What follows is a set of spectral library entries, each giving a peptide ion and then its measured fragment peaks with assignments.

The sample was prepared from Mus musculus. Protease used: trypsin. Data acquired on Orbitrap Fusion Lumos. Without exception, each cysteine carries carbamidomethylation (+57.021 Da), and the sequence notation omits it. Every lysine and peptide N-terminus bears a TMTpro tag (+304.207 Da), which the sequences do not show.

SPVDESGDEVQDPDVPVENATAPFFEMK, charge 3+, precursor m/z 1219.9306
120.081:5 <immonium F>
138.055:18
144.647:5
167.081:6
169.133:28 <int(PV-CO)>
181.578:6
185.092:11 <int(DP-CO)>
186.076:5
197.128:19 <int(PV)>
201.123:6
204.087:6
213.087:35 <int(DP)>
217.133:6 <int(PF-CO)>
230.170:20
244.092:7 <int(QD)>
245.076:8 <int(DE)>
245.128:13 <int(PF)>
260.088:6 <int(SGD)>
284.159:6
290.841:6
305.214:18 <whole tag>
312.156:13 <int(PVD)>
326.171:23 <int(PVE)>
328.113:13 <int(DPD)>
359.204:5
380.157:6
381.140:7
392.196:6 <int(PFF)>
392.246:36 <b1>
398.167:9
418.298:20
424.182:6
440.213:15 <int(VQDP)>
451.319:45 <y1>
488.776:5
511.250:12 <int(PVENA)>
514.720:6
521.239:8 <int(PFFE)>
531.381:11
548.373:9
582.360:35 <y2>
588.366:21 <b3>
594.288:10
600.348:8
703.393:44 <b4>
711.402:14 <y3>
722.366:8
804.920:7
832.436:19 <b5>
834.430:6
858.470:26 <y4>
919.467:11 <b6>
976.486:10 <b7>
1005.538:7 <y5>
1084.587:7 <y6-H2O>
1091.514:38 <b8>
1102.590:100 <y6>
1173.628:16 <y7>
1274.674:16 <y8>
1319.630:21 <b10>
1345.124:9
1447.681:13 <b11>
1562.705:22 <b12>
1774.791:9 <b14>
How sure: very strong, 99%

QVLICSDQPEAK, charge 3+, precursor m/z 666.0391
110.071:63
120.080:19
136.075:17
167.092:9
175.119:17
181.588:7
183.149:6
199.107:15 <int(PE-CO)>
227.102:20 <int(PE)>
230.170:52
232.176:9
244.092:7 <int(DQ)>
248.070:9 <int(CS)>
305.214:34 <whole tag>
323.225:13
345.086:7 <int(CSD-H2O)>
363.096:13 <int(CSD)>
374.729:19 <y4++>
376.252:7
388.287:29
418.298:9
433.272:64 <b1>
450.317:6
451.320:98 <y1>
468.277:6
491.267:13
504.346:7 <a2>
508.341:9
522.357:55 <y2>
530.779:6 <y7-H2O++>
532.341:70 <b2>
538.351:7
544.778:10
548.373:15
550.388:8
555.879:6
564.404:9
580.340:8
645.425:100 <b3>
648.378:6
651.399:27 <y3>
651.435:6
660.402:7
675.823:7
713.430:9
748.451:56 <y4>
758.509:54 <b4>
779.924:6
786.966:9
823.427:25
859.477:6 <y5-NH3>
873.609:6
894.462:14
918.541:6 <b5>
921.496:6
951.484:42
1120.597:13 <b7>
1137.623:6
1170.603:7
1173.611:26
1248.651:7 <b8>
1330.729:17
1330.803:21
1839.960:15
How sure: very strong, 99%

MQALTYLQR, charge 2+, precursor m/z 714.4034
110.071:19
120.080:7
136.050:2
136.075:14 <immonium Y>
158.092:4 <y1-NH3>
159.091:8
175.118:19 <y1>
183.149:3
197.128:2
217.133:2
226.118:2
230.169:14
232.176:4
242.149:3
245.127:2
248.193:3
286.150:4 <y2-NH3>
298.676:6
305.214:14 <whole tag>
321.208:3
323.224:12
362.235:8
371.155:3
382.207:2
388.287:4
394.225:8
399.234:3 <y3-NH3>
404.282:5
408.259:3 <a1>
416.261:8 <y3>
418.297:3
425.244:2
433.271:2
436.254:6 <b1>
451.319:19
459.287:2
517.365:3
564.313:6 <b2>
564.403:2
568.351:5
579.324:3 <y4>
596.346:3
635.349:11 <b3>
680.372:3 <y5>
686.445:4
709.430:5
748.432:6 <b4>
786.408:11
793.456:3 <y6>
831.470:7 <b5-H2O>
849.481:8 <b5>
864.491:5 <y7>
992.549:5 <y8>
994.531:3 <b6-H2O>
1123.590:3
1180.609:3
1198.634:5
1223.638:2
1226.651:3
1250.638:3
1253.649:17
1267.661:28
1271.675:100
1297.664:7
How sure: very strong, 99%

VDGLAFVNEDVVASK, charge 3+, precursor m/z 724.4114
110.071:10
120.080:43 <immonium F>
136.075:12
159.091:4
169.097:3
175.119:8
181.587:3
214.118:3 <int(VN)>
219.149:4
226.082:5 <int(NE-H2O)>
227.066:3 <int(ED-H2O)>
230.170:17
232.176:3
244.092:10 <int(NE)>
245.076:3 <int(ED)>
305.214:17 <whole tag>
321.209:4
323.224:12
359.119:11 <int(NED)>
376.287:4 <a1>
388.287:12
389.196:7
404.282:13 <b1>
406.262:3
418.298:5
442.276:3
451.319:52 <y1>
454.765:3
458.188:6 <int(VNED)>
517.366:4
519.309:10 <b2>
538.351:35 <y2>
539.328:4
548.372:3
564.293:3
564.403:5
576.330:15 <b3>
579.377:3
587.384:3
588.228:3
609.388:32 <y3>
635.331:7
661.419:8 <a4>
689.414:41 <b4>
702.391:7
706.368:13
708.456:23 <y4>
732.457:3 <a5>
760.451:100 <b5>
763.389:3
794.384:7
818.393:4
819.452:3
848.473:3
876.473:4
879.524:7 <a6>
907.518:53 <b6>
922.551:3 <y6>
931.474:3
1006.586:18 <b7>
1249.672:5 <b9>
1292.671:12
1360.773:4
1364.697:5 <b10>
How sure: very strong, 99%